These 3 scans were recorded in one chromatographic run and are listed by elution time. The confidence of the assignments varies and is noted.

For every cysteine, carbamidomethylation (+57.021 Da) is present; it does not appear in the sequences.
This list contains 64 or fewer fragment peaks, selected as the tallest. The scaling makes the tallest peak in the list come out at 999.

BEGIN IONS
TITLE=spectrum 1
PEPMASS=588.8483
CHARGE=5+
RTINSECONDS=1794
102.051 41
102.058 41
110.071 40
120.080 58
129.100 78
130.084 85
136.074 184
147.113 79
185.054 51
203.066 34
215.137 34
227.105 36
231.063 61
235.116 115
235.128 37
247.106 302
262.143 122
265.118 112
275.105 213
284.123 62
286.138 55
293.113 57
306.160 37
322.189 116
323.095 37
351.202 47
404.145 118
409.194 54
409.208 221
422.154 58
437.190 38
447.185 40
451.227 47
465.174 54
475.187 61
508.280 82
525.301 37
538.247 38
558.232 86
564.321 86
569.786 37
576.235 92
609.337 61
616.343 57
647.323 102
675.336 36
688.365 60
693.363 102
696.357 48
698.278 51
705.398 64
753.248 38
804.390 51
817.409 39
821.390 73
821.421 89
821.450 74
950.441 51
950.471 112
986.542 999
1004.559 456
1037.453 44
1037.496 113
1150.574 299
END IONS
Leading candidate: no confident match
Measured neutral mass: 2939.205 Da

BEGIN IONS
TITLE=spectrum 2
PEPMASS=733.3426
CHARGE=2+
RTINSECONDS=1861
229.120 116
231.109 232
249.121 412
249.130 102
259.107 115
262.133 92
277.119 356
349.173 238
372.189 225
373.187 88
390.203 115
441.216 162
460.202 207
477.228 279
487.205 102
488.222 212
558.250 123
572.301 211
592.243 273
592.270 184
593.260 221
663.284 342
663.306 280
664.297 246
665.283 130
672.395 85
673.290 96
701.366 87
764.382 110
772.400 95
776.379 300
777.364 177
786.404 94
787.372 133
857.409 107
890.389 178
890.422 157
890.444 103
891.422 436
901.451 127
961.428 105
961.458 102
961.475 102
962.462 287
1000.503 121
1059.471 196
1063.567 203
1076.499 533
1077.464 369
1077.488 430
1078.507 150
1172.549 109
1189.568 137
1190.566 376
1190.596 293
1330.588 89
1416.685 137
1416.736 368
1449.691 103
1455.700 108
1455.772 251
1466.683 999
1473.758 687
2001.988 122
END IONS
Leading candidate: unknown
Measured neutral mass: 1464.671 Da

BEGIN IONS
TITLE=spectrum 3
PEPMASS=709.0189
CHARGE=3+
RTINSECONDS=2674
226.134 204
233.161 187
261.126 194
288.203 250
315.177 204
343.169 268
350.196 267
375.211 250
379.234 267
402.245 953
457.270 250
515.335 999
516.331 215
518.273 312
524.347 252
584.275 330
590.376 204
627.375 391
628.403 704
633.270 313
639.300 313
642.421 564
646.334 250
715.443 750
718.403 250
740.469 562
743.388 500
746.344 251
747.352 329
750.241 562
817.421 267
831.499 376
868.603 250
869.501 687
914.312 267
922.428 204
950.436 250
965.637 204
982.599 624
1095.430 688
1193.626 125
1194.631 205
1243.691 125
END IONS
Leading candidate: no reliable match
Measured neutral mass: 2124.035 Da

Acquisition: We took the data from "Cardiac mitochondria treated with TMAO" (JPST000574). The sample analysed here came from Mus musculus. Recorded for this sample: run type: fraction series; material: cardiac mitochondria; extract: SDS-PAGE in-gel tryptic digest. Protein cleavage by trypsin. The instrument in this experiment was TripleTOF 5600.